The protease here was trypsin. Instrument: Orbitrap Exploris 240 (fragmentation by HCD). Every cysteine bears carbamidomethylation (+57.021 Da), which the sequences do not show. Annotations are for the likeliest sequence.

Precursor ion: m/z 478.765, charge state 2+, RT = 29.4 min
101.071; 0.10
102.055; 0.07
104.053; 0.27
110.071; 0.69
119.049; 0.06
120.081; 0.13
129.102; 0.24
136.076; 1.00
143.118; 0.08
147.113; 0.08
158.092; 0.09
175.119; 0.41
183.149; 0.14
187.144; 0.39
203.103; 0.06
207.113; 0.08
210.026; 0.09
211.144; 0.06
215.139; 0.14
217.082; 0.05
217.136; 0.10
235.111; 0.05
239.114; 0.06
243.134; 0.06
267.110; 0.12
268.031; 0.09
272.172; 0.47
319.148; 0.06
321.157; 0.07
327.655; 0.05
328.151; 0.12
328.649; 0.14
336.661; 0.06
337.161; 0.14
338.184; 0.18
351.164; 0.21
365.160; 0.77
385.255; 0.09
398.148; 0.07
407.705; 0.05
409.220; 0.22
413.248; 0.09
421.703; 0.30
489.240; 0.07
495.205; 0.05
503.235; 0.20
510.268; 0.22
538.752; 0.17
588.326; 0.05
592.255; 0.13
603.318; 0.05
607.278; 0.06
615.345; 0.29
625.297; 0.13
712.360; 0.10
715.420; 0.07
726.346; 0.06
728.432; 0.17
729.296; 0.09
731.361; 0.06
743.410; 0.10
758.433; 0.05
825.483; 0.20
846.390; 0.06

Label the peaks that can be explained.
Imm-E = 102.055, Imm-M = 104.053, y1-NH3 = 158.092, y1 = 175.119, y3 = 385.255, y7++ = 413.248, y5 = 615.345, y6 = 728.432, y7 = 825.483

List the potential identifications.
MPLTEPLR (0.99)